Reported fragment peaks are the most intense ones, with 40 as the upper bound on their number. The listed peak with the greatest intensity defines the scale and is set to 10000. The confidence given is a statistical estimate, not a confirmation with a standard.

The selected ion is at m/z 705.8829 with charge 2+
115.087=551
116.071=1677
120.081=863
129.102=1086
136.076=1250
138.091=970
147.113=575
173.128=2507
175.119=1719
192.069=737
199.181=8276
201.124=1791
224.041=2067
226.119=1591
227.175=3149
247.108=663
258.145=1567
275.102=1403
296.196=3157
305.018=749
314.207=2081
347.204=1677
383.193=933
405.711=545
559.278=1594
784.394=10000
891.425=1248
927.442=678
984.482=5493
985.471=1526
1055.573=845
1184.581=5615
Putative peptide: LISIGE(me)PQPDATR (high)
PTMs: methylation on E6; Elemental formula: C61H103N17O21; Monoisotopic mass: 1409.7514 Da; Order not fixed by the main ion series: P7-Q8, P9-D10, A11-T12
Fragment ions:
| m/z | ion |
|---|---|
| 784.394 | y7 |
| 199.181 | a2 |
| 1184.581 | y11 |
| 984.482 | y9 |
| 296.196 | b3-H2O |
| 227.175 | b2 |
| 173.128 | internal-IS-CO |
| 314.207 | b3 |
| 201.124 | internal-IS |
| 175.119 | y1 |
| 347.204 | y3 |
| 559.278 | y5 |
| 226.119 | internal-PQ |
| 258.145 | internal-SIG |
| 927.442 | y8 |

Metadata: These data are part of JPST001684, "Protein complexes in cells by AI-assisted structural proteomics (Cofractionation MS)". Source species: Bacillus subtilis subsp. subtilis str. 168. Sample details: strain: 168. The peptides come from proteins digested with trypsin. The data come from Q Exactive.